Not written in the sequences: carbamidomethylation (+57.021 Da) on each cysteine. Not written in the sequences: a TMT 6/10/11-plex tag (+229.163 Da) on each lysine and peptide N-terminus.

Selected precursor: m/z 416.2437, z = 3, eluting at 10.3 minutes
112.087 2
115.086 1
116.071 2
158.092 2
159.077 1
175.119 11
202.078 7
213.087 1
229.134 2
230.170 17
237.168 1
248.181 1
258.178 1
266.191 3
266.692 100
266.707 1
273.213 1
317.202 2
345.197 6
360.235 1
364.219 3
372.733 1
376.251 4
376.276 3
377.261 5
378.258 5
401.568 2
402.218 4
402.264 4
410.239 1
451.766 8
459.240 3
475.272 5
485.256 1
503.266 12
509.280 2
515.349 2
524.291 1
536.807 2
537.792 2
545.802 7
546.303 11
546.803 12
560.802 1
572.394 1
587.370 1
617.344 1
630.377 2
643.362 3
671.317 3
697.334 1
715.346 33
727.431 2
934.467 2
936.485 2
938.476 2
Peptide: DGTPDKR (98%)
Modified residues: only the fixed ones; Elemental formula: C47[13C]8H93N13[15N]2O17; Calculated monoisotopic mass: 1245.7083 Da; Precursor error: +0.8 ppm; Bond coverage: 5 of 6; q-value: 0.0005; Neutral mass: 1245.709 Da; Residues the ladder does not order: P4-D5
Fragment matches: 112.087 immonium R-17, 158.092 y1-17, 159.077 internal GT, 175.119 y1, 213.087 internal PD, 230.170 whole tag, 258.178 y2-17(2+), 266.692 y2(2+), 317.202 a1, 345.197 b1, 364.219 y4-17(2+), 372.733 y4(2+), 402.218 b2, 410.239 precursor-18(3+), 451.766 y6(2+), 475.272 a3, 485.256 b3-18, 503.266 b3, 515.349 y2-17, 536.807 b6(2+), 630.377 y3-17, 697.334 b5-18, 715.346 b5, 727.431 y4-17

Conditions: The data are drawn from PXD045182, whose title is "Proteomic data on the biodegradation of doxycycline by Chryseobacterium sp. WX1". Organism: Chryseobacterium sp. P567. Recorded for this sample: strain: WX1; material: cells; time: 24 h; medium: doxycycline degradation medium. Proteins were digested with trypsin. Instrument: Orbitrap Exploris 480 (fragmentation by HCD).